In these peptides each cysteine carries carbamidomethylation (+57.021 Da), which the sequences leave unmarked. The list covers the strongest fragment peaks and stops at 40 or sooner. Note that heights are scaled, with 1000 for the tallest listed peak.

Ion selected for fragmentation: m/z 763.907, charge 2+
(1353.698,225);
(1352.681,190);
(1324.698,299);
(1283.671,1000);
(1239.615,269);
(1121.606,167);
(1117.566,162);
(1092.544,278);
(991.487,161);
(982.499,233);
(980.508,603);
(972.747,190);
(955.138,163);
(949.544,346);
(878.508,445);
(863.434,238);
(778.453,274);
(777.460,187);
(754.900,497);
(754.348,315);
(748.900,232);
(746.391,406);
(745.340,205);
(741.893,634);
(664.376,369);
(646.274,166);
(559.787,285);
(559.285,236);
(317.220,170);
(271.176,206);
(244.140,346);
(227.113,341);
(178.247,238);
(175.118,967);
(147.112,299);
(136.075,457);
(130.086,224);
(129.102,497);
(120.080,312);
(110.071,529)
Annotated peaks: {"y1 +R": 175.118, "y5": 664.376, "y6 +I": 777.460, "y7 +T": 878.508, "y8 +A": 949.544, "y11 +GNY": 1283.671, "b2 +SR": 244.140, "b8": 863.434, "b9 +Q": 991.487, "b10 +T": 1092.544, "b11 +F": 1239.615, "b12 +L": 1352.681, "y2-NH3": 271.176, "b2-NH3": 227.113, "a12": 1324.698, "p-H2O^2": 754.900, "immonium F": 120.080, "immonium Y": 136.075}
Sequences that fit: {"SRGNYATIQTFLR": "confident"}
Modified residues: none
Calculated mass: 1525.8001 Da
Matched intensity: 52%
Backbone bonds with an ion: 9 of 12
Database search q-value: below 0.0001

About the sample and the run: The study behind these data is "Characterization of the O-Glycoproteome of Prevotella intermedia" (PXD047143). This sample is of Prevotella intermedia ATCC 25611 = DSM 20706 origin. Experimental condition: strain: ATCC 25611. Protein cleavage by trypsin. Acquisition instrument: Orbitrap Fusion Lumos.